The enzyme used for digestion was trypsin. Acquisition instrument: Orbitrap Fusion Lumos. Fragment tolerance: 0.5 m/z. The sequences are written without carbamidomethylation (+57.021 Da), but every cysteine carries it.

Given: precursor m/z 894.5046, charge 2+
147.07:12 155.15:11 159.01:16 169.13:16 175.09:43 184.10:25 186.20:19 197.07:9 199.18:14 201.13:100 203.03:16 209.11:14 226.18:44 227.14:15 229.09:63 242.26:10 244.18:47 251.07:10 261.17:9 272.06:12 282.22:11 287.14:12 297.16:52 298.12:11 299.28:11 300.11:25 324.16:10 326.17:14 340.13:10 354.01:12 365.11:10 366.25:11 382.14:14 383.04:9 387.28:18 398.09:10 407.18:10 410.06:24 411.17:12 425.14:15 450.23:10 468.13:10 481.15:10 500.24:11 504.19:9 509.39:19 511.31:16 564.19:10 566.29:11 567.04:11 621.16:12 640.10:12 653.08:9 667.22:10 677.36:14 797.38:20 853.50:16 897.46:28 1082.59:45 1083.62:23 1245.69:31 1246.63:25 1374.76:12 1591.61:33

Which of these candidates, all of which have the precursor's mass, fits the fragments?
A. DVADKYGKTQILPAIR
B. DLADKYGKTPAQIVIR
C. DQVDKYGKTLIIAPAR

Answer: B (DLADKYGKTPAQIVIR). The b and y ions that match come to 2 for A, 8 for B and 5 for C.

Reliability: 0.99
Assignments:
175.09: y1
201.13: a2
229.09: b2
272.06: a3
282.22: b3-18
300.11: b3
387.28: y3
500.24: y4
897.46: y8
1082.59: y10
1083.62: y10 isotope
1245.69: y11
1246.63: y11 isotope